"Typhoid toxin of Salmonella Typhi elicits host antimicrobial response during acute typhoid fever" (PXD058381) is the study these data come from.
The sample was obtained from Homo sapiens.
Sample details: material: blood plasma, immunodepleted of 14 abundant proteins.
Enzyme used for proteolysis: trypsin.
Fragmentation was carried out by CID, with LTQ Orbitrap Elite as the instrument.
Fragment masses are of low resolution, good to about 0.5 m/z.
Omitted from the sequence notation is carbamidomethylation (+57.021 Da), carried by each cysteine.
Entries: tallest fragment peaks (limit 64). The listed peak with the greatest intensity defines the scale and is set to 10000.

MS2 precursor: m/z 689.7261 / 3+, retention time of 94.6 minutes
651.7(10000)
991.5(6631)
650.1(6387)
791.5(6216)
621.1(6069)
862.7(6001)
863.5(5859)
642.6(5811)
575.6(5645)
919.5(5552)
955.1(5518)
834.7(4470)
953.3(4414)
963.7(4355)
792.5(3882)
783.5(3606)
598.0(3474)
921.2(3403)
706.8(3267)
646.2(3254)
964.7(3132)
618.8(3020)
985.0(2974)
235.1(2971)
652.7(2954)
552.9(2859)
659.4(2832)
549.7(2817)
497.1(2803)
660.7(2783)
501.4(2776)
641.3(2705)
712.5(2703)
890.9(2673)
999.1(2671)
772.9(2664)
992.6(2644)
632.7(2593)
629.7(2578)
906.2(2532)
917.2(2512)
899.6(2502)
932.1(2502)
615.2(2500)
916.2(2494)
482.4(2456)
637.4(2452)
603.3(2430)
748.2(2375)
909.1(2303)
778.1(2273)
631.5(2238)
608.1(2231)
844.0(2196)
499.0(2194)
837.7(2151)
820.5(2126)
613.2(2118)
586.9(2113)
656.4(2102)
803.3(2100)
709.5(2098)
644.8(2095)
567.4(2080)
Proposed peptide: none found
Measured neutral mass: 2066.156 Da